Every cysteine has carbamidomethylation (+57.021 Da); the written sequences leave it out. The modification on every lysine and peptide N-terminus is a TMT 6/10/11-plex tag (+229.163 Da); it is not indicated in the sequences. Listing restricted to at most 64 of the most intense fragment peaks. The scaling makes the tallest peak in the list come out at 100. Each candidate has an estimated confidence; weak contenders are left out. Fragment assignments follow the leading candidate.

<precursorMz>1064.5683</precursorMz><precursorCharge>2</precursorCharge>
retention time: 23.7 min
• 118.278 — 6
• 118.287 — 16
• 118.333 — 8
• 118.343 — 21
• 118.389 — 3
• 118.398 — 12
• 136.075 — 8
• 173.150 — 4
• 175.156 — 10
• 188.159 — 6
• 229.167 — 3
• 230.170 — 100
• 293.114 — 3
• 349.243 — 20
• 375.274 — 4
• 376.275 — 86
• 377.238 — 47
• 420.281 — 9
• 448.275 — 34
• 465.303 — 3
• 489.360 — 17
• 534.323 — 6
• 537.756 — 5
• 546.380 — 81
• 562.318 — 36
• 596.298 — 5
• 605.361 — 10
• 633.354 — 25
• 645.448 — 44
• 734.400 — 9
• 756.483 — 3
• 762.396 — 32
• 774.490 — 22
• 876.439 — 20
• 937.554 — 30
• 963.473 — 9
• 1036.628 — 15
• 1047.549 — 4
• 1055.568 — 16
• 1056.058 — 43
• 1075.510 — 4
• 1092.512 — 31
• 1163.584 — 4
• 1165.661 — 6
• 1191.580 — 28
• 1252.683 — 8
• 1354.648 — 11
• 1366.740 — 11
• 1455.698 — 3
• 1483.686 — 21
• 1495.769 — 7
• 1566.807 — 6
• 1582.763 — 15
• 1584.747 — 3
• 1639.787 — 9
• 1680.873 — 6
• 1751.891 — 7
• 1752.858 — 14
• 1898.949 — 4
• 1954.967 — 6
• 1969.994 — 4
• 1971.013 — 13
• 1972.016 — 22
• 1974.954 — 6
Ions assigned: 230.170 cleaved tag | 376.275 y1 | 546.380 y3 | 377.238 b1 | 645.448 y4 | 1056.058 parent-NH3 2+ | 562.318 b3 | 448.275 b2 | 762.396 b5 | 1092.512 b8 | 937.554 y6 | 1191.580 b9 | 633.354 b4 | 774.490 y5 | 1483.686 b11 | 349.243 a1 | 876.439 b6 | 489.360 y2 | 1055.568 parent-H2O 2+ | 1582.763 b12 | 1036.628 y7 | 1752.858 b14 | 1366.740 y10 | 1354.648 b10 | 605.361 a4 | 963.473 b7 | 734.400 a5 | 420.281 a2 | 1639.787 b13 | 136.075 immonium Y | 1751.891 y14 | 1495.769 y11 | 1165.661 y8 | 1680.873 y13 | 1566.807 y12 | 534.323 a3 | 1163.584 a9 | 293.114 int(YE) | 1455.698 a11 | 756.483 y5-H2O
Best hit: FANAENSEVYEVGIK
Reliability: very high, 99%
Not ruled out: -
Mods: only the fixed ones | Chemical formula: C90[13C]8H152N20[15N]2O30 | Calculated monoisotopic mass: 2127.1254 Da | Precursor mass error: -1.6 ppm | Intensity explained: 83% | Bonds covered: 14 of 14 | Precursor neutral mass: 2127.122 Da | Residues whose order the peaks leave open: none

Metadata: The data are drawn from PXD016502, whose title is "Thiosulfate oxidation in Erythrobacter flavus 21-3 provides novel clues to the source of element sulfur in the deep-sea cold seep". Sample origin: Qipengyuania flava. The protease here was trypsin. Mass spectrometer Q Exactive Plus, fragmentation HCD.